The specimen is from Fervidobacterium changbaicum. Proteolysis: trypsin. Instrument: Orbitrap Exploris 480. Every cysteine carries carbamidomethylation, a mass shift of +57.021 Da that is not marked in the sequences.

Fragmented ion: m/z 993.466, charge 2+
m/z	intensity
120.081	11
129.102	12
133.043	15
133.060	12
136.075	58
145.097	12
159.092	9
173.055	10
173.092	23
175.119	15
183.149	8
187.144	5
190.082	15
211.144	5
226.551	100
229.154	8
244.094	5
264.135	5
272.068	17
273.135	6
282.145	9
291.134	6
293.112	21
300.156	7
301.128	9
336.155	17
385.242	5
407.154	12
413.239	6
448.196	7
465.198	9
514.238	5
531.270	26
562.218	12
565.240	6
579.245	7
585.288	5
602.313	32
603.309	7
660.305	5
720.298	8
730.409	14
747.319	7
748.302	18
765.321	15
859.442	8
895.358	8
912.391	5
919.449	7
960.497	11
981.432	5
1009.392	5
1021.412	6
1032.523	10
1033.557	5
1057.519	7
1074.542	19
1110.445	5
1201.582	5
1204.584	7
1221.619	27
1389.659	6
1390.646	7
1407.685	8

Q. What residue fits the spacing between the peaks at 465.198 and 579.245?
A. The gap amounts to 114.047; the matching residue is asparagine (N) at residue mass 114.043.

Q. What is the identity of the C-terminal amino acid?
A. Asparagine (N)

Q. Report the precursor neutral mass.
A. In daltons, 1984.917, from (m/z − 1.00728) × 2.

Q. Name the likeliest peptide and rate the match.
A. TAYENWFNTEKPTTIGN
How sure: near certain
Other contenders: none in contention

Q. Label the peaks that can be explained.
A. 133.060 (y1) | 190.082 (y2) | 602.313 (y6) | 730.409 (y7) | 859.442 (y8) | 960.497 (y9) | 1074.542 (y10) | 1221.619 (y11) | 1407.685 (y12) | 173.092 (b2) | 336.155 (b3) | 465.198 (b4) | 579.245 (b5) | 765.321 (b6) | 912.391 (b7) | 173.055 (y2-NH3) | 585.288 (y6-NH3) | 1057.519 (y10-NH3) | 1204.584 (y11-NH3) | 1390.646 (y12-NH3) | 562.218 (b5-NH3) | 748.302 (b6-NH3) | 895.358 (b7-NH3) | 1009.392 (b8-NH3) | 1110.445 (b9-NH3) | 145.097 (a2) | 244.094 (EN internal) | 273.135 (NW-CO internal) | 282.145 (PTT-H2O internal) | 293.112 (YE internal) | 300.156 (PTT internal) | 301.128 (NW internal) | 407.154 (YEN internal) | 413.239 (PTTI internal) | 448.196 (NWF internal) | 120.081 (immonium F) | 136.075 (immonium Y) | 159.092 (immonium W)

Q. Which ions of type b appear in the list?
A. b2, b3, b4, b5, b6 and b7.

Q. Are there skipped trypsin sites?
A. Count: 0.